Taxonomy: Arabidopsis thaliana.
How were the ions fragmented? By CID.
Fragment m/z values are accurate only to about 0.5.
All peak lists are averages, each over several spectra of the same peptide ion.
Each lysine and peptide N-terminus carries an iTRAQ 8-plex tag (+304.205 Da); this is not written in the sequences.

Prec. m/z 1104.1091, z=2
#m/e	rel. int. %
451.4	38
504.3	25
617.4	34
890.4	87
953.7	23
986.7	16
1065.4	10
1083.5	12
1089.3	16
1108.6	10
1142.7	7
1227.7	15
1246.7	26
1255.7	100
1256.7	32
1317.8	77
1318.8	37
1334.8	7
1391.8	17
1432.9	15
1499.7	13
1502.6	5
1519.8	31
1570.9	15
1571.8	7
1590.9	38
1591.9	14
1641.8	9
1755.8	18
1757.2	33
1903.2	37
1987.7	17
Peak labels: 451.4 is y(1) +K | 1246.7 is y(7) | 1317.8 is y(8) +A | 1432.9 is y(9) +D | 1519.8 is y(10) +S | 1590.9 is y(11) +A | 504.3 is b(3) +GAA | 617.4 is b(4) +L | 890.4 is b(7) +ASD | 1108.6 is b(9) +AF | 1255.7 is b(10) +F | 1499.7 is b(12) +PF | 1570.9 is b(13) +A | 1502.6 is y(10)-NH3 | 1334.8 is b(11)-H2O | 1227.7 is a(10) | 1256.7 is b(10) M+1 | 1318.8 is y(8) M+1 | 1571.8 is b(13) M+1 | 1591.9 is y(11) M+1
Best candidate: GAALASDAFFPFAWK, high, 99%
Chemical formula: C93[13C]14H155N23[15N]2O25
Monoisotopic mass: 2206.2036 Da
Share of listed intensity explained: 74%
Order not fixed by the main ion series: G1-A3, P11-F12